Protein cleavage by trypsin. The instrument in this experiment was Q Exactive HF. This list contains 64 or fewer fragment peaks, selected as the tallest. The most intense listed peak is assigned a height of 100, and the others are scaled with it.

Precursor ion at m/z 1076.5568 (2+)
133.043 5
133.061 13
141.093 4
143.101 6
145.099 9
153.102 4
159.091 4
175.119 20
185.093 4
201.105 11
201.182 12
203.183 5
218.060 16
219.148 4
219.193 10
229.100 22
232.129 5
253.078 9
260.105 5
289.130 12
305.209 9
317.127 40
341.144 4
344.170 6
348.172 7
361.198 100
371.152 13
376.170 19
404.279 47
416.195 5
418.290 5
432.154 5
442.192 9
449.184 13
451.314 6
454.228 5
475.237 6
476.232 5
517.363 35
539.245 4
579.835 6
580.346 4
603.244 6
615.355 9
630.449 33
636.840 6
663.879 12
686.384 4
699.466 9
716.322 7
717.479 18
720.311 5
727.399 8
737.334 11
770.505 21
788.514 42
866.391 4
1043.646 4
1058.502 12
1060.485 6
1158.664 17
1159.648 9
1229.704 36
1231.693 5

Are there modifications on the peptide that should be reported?
Yes: an iTRAQ 8-plex tag on the N-terminus and carbamidomethylation on C15.

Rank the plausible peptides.
[iTRAQ8plex]-VIISAPSADAPMFVC[Carbamidomethyl]GVN [99%]

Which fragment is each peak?
immonium C(cam) (133.043) | y1 (133.061) | y2 (232.129) | VC[Carbamidomethyl]G internal (317.127) | PMF internal (376.170) | b1 (404.279) | VC[Carbamidomethyl]GV internal (416.195) | y4-NH3 (432.154) | PSADA internal (442.192) | y4 (449.184) | PMFV internal (475.237) | b2 (517.363) | PSADAP internal (539.245) | b3 (630.449) | b4-H2O (699.466) | b4 (717.479) | b5-H2O (770.505) | b5 (788.514) | b8 (1043.646) | b9 (1158.664) | b10 (1229.704)